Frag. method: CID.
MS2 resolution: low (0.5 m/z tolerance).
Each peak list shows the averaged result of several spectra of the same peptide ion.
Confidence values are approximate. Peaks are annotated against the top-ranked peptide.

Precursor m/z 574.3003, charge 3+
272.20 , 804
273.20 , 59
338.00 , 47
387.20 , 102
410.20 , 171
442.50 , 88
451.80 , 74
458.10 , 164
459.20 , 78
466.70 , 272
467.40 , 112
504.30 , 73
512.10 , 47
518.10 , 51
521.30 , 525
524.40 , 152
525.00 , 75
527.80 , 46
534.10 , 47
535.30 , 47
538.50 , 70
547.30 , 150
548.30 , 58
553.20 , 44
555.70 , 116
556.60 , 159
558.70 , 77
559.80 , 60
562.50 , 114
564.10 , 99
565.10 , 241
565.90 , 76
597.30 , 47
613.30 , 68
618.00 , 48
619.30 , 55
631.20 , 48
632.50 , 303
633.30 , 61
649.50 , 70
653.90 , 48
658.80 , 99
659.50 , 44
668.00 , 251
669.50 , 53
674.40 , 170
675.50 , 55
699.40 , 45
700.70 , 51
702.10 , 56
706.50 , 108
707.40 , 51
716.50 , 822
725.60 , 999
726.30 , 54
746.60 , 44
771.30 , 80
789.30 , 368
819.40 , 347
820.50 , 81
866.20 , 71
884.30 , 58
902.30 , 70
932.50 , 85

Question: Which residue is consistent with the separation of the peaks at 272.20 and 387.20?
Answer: The gap comes to 115.00. The residue that fits is aspartate (D), residue mass 115.03.

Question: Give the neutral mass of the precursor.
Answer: 1719.879 Da; that is (m/z − 1.00728) times 3.

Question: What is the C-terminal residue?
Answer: Arginine [R].

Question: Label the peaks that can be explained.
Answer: 272.20 [y2 +PR] | 387.20 [y3 +D] | 458.10 [y4 +A] | 674.40 [y6 +TD] | 789.30 [y7 +D] | 902.30 [y8 +I] | 451.80 [y8++] | 649.50 [b6] | 706.50 [b7 +G] | 819.40 [b8 +I] | 410.20 [b8++] | 932.50 [b9 +I] | 466.70 [b9++] | 524.40 [b10++ +D] | 632.50 [b12++ +TD] | 668.00 [b13++ +A] | 725.60 [b14++ +D] | 771.30 [y7-H2O] | 658.80 [b13-H2O++] | 716.50 [b14-H2O++] | 675.50 [y6 isotope] | 707.40 [b7 isotope] | 820.50 [b8 isotope]

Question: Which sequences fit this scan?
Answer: THVPTIGIIDTDADPR
Posterior probability: 99%